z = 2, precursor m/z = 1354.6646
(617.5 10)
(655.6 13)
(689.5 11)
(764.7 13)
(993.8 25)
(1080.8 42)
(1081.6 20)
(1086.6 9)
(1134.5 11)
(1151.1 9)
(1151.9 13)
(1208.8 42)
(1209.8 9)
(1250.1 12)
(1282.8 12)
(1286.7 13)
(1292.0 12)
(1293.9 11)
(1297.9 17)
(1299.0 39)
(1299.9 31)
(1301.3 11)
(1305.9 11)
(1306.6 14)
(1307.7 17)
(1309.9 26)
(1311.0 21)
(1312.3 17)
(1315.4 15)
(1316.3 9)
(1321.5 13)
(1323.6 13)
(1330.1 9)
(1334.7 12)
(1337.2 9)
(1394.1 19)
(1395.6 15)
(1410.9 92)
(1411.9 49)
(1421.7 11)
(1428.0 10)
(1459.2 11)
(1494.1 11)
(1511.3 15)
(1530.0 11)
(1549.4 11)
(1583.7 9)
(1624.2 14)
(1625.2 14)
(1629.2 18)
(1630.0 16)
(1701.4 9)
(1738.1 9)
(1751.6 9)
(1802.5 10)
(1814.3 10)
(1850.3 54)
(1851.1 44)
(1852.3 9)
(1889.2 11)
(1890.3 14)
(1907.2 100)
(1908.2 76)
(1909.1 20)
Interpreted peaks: 617.5 (y5), 655.6 (b6 or y12++), 764.7 (y6), 993.8 (y8), 1080.8 (y9), 1081.6 (y9 13C), 1151.9 (y10), 1208.8 (y11), 1209.8 (y11 13C), 1299.0 (b12), 1299.9 (b12 13C), 1309.9 (y12), 1311.0 (y12 13C), 1410.9 (y13), 1411.9 (y13 13C), 1530.0 (a15), 1629.2 (b16), 1850.3 (y17), 1851.1 (y17 13C), 1907.2 (y18), 1908.2 (y18 13C)
Best candidate: IAEEVIFGPENVTTGASNDFQQVSR
Probability: 99%
Formula: C117H182N32O42; Theoretical neutral mass: 2707.3089 Da; Intensity explained: 59%; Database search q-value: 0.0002; Protein: AAA+ ATPase domain-containing protein (SELMODRAFT_139726, D8QR57)

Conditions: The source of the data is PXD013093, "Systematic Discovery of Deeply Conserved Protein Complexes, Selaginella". The sample material stems from Selaginella moellendorffii. Experimental condition: run type: fraction series; material: green tissue; extract: native protein extract, size exclusion chromatography; fraction: SEC fraction 05. Proteolysis: trypsin. Mass spectrometer: Orbitrap Fusion Lumos. The fragment scans are low resolution (about ±0.5 m/z).